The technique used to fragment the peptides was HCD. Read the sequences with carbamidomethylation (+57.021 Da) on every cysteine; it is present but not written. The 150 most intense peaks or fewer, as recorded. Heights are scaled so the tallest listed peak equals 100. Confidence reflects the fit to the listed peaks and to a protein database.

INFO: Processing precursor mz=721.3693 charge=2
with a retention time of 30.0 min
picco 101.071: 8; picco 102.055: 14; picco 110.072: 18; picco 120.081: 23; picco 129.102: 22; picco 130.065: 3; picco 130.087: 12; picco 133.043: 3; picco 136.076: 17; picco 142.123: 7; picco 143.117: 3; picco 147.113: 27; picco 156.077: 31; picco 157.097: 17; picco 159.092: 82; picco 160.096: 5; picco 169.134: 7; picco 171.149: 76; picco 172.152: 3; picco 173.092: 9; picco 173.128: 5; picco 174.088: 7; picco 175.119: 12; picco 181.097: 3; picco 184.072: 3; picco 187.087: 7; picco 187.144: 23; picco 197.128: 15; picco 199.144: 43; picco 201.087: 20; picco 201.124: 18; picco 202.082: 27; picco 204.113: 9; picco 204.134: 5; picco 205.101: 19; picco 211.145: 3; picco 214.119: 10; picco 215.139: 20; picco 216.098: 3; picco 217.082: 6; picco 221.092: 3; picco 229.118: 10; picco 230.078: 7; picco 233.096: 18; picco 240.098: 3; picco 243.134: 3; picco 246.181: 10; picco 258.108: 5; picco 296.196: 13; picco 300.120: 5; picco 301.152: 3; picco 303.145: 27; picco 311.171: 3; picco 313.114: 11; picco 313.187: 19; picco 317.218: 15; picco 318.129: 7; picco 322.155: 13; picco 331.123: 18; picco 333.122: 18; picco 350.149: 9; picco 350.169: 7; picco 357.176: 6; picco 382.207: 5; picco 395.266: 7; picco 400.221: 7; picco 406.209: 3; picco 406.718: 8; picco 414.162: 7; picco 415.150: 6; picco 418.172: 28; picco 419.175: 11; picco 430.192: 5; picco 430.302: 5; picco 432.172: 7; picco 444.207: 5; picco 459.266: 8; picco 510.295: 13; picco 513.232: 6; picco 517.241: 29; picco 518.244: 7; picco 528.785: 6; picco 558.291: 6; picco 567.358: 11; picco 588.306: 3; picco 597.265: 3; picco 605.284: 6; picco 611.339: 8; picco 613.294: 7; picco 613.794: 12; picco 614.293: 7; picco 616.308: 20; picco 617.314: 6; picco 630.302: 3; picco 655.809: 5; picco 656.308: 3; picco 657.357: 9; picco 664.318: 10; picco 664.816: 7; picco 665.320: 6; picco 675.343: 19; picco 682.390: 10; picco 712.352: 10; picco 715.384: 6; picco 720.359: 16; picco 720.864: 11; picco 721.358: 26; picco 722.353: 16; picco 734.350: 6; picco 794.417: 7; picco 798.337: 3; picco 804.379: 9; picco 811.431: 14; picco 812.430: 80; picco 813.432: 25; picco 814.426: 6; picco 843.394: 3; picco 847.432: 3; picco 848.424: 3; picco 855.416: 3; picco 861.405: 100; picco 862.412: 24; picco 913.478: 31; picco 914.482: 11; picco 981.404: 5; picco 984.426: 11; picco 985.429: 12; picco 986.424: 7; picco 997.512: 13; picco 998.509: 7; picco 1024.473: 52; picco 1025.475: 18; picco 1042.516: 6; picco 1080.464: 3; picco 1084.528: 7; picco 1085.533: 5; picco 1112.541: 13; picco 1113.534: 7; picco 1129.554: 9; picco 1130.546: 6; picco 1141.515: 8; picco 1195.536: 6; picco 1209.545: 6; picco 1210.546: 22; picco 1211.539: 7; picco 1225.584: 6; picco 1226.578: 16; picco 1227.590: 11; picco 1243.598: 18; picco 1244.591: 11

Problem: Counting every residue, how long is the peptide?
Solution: 13 residues.

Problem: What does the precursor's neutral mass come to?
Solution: Using (m/z − 1.00728) × 2, the mass is 1440.724 Da.

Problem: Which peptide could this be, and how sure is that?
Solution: VVNSETPVVVDFH [0.99]

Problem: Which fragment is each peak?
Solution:
- 102.055: immonium E
- 110.072: immonium H
- 120.081: immonium F
- 156.077: y1+
- 171.149: a2+
- 172.152: a2+ isotope
- 199.144: b2+
- 296.196: int. PVV
- 300.120: int. SET-H2O
- 301.152: int. VNS
- 303.145: y2+
- 313.114: int. NSE-H2O
- 313.187: b3+
- 318.129: int. SET
- 331.123: int. NSE
- 382.207: b4-H2O+
- 395.266: int. PVVV
- 400.221: b4+
- 406.718: y7++
- 418.172: y3+
- 419.175: y3+ isotope
- 430.192: int. VNSE
- 432.172: int. NSET
- 510.295: int. PVVVD
- 517.241: y4+
- 518.244: y4+ isotope
- 613.794: y11-NH3++
- 614.293: y11-NH3++ isotope
- 616.308: y5+
- 617.314: y5+ isotope
- 657.357: int. PVVVDF
- 715.384: y6+
- 794.417: y7-H2O+
- 812.430: y7+
- 813.432: y7+ isotope
- 913.478: y8+
- 914.482: y8+ isotope
- 1042.516: y9+
- 1129.554: y10+
- 1225.584: y11-H2O+
- 1226.578: y11-NH3+
- 1227.590: y11-NH3+ isotope
- 1243.598: y11+
- 1244.591: y11+ isotope

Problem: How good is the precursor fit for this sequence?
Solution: Error -0.6 ppm vs. calculated m/z 721.3697.

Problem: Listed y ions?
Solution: y1, y2, y3, y4, y5, y6, y7, y8, y9, y10 and y11.

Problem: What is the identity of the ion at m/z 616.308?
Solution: The peak at m/z 616.308 belongs to y5+, i.e. the last 5 residues (VVDFH), charge 1+.